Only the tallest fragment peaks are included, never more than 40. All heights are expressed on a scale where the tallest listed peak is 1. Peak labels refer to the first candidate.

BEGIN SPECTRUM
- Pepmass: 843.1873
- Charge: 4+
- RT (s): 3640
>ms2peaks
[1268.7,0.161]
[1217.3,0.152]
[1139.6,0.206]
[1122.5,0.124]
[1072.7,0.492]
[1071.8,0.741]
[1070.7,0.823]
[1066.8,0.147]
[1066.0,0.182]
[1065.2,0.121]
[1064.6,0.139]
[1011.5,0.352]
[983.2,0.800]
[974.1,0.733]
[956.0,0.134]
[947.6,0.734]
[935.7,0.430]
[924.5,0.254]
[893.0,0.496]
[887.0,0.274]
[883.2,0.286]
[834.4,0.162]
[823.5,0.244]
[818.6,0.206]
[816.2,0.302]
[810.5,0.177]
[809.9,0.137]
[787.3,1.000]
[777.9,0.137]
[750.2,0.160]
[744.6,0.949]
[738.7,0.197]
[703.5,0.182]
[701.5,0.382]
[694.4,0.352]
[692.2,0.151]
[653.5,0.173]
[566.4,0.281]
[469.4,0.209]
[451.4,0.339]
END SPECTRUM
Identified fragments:
451.4,y1
469.4,b3++
566.4,y2
653.5,b7++
694.4,y3
703.5,y9++
787.3,b16+++
816.2,b17+++
818.6,b10++
823.5,y4
883.2,b11++
893.0,b19+++
924.5,y5
935.7,b20+++
947.6,b12++
956.0,y20+++
974.1,b21+++ or b13-H2O++
983.2,b13++
1011.5,y6
1122.5,y7-NH3
1139.6,y7
1217.3,y19++
1268.7,y8
Ranking: {"(+304.21)-AEK(+304.21)PSALNSEEEAHEQSTEQDK(+304.21)": "99%"}
Mass error: +1.4 ppm
Species: Rattus norvegicus
Stretches of unproven order: A1-E2, P4-L7, N8-E10

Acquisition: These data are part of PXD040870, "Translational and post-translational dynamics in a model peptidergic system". Sample origin: Rattus norvegicus. Recorded for this sample: strain: Sprague Dawley; material: supraoptic nucleus (neuronal cell bodies); group: treatments mixed within TMT plex: control and 48 h water deprivation; fraction: 12. Digest: trypsin. Spectra were acquired by CID fragmentation; the instrument was Orbitrap Fusion Lumos. Low-resolution MS/MS; allow 0.5 m/z on fragment masses.